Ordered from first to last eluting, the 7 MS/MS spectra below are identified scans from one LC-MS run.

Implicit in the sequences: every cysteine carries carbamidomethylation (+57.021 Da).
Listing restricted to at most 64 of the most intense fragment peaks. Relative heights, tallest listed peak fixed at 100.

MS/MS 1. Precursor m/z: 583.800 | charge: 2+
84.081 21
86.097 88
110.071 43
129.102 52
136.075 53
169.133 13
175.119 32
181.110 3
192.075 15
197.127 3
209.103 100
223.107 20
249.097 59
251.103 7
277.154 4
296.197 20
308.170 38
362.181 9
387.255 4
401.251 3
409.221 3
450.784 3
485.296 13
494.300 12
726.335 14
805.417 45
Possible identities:
1) [Gln->pyro-Glu]-QHLPAVEAYR (prob. 90%)
Annotated peaks: imm. L/I 86.097, b2 249.097, imm. Y 136.075, y7 805.417, imm. H 110.071, y1 175.119, b3 362.181, y3 409.221

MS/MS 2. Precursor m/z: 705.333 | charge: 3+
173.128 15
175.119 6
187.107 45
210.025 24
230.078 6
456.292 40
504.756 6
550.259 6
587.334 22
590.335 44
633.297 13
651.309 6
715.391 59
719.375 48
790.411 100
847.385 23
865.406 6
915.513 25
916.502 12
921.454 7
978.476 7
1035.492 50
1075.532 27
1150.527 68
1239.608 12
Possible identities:
1) DVKNSGYTVDGGMAEACIVK (prob. 90%)
Annotated peaks: y7 790.411, y11 1150.527, y10 1035.492, y6 719.375, a2 187.107, y5 590.335, b8-H2O 847.385, y8 921.454, y9 978.476, b8 865.406, DGG internal 230.078
Further peaks fit a co-eluting peptide: SRDAKDTVYCSIQMPIAR, charge 3, m/z 704.35; its peaks: y1 175.119, y4 456.292, y5 587.334, y6 715.391, y8 915.513, y9 1075.532

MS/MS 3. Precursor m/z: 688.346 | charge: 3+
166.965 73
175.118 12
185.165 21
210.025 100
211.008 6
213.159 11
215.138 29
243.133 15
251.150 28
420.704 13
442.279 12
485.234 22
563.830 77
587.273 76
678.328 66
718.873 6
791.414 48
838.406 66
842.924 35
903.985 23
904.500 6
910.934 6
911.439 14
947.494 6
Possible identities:
1) LHIHSHDEFGVLGNAFNR (prob. 90%)
Annotated peaks: b10^2+ 587.273, y6 678.328, y7 791.414, b2 251.150, b8^2+ 485.234, b7^2+ 420.704, y1 175.118, y9 947.494

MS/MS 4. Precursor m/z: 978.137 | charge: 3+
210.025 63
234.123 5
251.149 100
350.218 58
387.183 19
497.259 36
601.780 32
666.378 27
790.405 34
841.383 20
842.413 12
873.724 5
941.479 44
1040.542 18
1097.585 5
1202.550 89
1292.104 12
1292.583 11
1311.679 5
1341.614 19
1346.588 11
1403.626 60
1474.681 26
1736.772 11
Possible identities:
1) LHVYSNAGVVGVDFAGGSPTYTQDGHQR (prob. 99%)
Annotated peaks: b2 251.149, y10 1202.550, y13 1403.626, b3 350.218, b9 941.479, y4 497.259, y10^2+ 601.780, y14 1474.681, y7 841.383, y26^2+ 1341.614, b10 1040.542, b8 842.413, y25^2+ 1292.104, y12 1346.588, y16 1736.772, b13 1311.679, b11 1097.585

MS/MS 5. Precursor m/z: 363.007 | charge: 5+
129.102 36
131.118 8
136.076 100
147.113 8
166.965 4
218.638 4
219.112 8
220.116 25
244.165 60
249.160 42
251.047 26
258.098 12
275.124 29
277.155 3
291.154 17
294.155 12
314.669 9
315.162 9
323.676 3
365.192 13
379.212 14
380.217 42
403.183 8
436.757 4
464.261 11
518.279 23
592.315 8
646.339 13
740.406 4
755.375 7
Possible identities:
1) IYGVHAVQALLQHHPK (prob. 99%)
Annotated peaks: imm. Y 136.076, y2 244.165, y6^2+ 380.217, a2 249.160, y1-H2O 129.102, HH internal 275.124, y4 518.279, GVHA internal 365.192, y5 646.339, GVH internal 294.155, y5-NH3^2+ 315.162, y1 147.113, QHH internal 403.183, b7 740.406, y7^2+ 436.757, y5^2+ 323.676, b2 277.155

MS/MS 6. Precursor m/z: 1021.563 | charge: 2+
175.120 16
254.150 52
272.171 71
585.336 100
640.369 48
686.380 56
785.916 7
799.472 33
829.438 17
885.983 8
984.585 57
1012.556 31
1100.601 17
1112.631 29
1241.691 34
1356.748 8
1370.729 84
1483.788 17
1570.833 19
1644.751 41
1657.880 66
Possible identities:
1) ASILSSIEEQGKLTPELAR (prob. 99%)
Annotated peaks: y5 585.336, y12 1370.729, y15 1657.880, y9 984.585, y6 686.380, b3-H2O 254.150, y11 1241.691, y7 799.472, prec-H2O^2+ 1012.556, y10 1112.631, y14 1570.833, y13 1483.788, y15^2+ 829.438, y1 175.120, b13 1356.748, y16^2+ 885.983, y14^2+ 785.916

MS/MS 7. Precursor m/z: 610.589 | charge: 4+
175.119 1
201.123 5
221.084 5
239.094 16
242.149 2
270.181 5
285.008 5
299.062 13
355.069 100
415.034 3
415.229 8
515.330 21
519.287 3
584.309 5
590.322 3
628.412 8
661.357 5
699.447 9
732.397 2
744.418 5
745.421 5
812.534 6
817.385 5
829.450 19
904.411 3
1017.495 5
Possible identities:
1) FGLQGGDAALQALGLVVPAAAGSTVR (prob. 90%)
Annotated peaks: y9 829.450, y9^2+ 415.229, b9 817.385, y7 661.357, y6 590.322, y5 519.287, y8 732.397, y1 175.119

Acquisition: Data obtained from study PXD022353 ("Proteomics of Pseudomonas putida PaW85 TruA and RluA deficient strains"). The sample material stems from Pseudomonas putida KT2440. Sample details: strain: PaW85 (KT2440 isogenic); material: whole cells; genotype: rluA deletion; medium: M9 glucose + casamino acids; time: mid-log phase. Digestion protease: trypsin. Mass spectrometer: LTQ Orbitrap XL.